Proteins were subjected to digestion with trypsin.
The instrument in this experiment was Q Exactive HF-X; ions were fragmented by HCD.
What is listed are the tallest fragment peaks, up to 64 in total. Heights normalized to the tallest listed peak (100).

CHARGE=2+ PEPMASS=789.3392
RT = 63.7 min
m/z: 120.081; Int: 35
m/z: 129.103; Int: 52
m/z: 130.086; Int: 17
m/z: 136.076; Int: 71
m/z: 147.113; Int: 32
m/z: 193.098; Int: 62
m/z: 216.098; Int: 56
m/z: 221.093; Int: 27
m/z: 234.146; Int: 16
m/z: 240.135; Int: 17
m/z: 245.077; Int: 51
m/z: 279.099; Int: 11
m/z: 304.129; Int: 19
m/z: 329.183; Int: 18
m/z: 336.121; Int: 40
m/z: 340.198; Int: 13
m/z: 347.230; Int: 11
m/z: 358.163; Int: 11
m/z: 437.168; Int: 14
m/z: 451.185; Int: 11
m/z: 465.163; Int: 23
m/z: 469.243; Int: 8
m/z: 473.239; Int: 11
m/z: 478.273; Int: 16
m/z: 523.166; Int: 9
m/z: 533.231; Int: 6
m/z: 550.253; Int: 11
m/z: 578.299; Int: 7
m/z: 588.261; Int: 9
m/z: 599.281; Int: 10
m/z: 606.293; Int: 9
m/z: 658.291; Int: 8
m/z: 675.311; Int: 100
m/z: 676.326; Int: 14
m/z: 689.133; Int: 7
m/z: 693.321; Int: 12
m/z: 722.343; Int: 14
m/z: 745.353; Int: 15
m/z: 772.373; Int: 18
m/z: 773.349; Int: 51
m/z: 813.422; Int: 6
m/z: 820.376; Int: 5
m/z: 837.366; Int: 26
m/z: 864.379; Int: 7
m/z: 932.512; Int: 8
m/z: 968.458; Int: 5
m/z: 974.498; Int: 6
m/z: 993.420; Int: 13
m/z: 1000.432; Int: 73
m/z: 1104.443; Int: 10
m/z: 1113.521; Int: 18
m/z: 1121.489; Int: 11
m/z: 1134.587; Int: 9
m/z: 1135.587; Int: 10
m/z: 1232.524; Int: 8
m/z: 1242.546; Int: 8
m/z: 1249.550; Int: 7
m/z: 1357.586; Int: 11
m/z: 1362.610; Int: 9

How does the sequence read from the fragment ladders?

Precursor record: m/z 789.3392 | charge 2+ | neutral mass 1576.664 Da.

y series from the C-terminal end, starting value H2O + H+ (19.018):
y1 147.113: +128.095 = K
y2 234.146: +87.033 = S
y3 347.230: +113.084 = L/I
y4 478.273: +131.043 = M
y6 722.343: +244.070 = a gap that could be D + E, or M(+15.99) + P
y7 837.366: +115.023 = D
y8 1000.432: +163.066 = Y
y9 1113.521: +113.089 = L/I
y11 1357.586: +244.065 = a gap that could be D + E
Step from the last y ion to MH+: 220.09 = a gap that could be G + Y

For the b series, read from the N-terminus and start from a proton (1.007):
b2 221.093: +220.086 = a gap that could be G + Y
b3 336.121: +115.028 = D
b4 465.163: +129.042 = E

Partial sequence: <gap 220.086>DELYD<gap 244.070>MLSK. Any L could be I.

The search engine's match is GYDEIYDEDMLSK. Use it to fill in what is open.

220.086: GY, 220.085 by calculation
244.070: ED, 244.070 by calculation
Whole peptide: calculated 1576.660 Da, measured 1576.664.

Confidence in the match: 99%
Ion assignments: 147.113 [y1 +K]; 234.146 [y2 +S]; 347.230 [y3 +L]; 478.273 [y4 +M]; 722.343 [y6 +ED]; 837.366 [y7 +D]; 1000.432 [y8 +Y]; 1113.521 [y9 +I]; 1357.586 [y11 +DE]; 221.093 [b2 +GY]; 336.121 [b3 +D]; 465.163 [b4 +E]; 129.103 [y1-H2O]; 130.086 [y1-NH3]; 193.098 [a2]; 437.168 [a4]; 358.163 [int DEI]; 523.166 [int YDED]; 136.076 [imm. Y]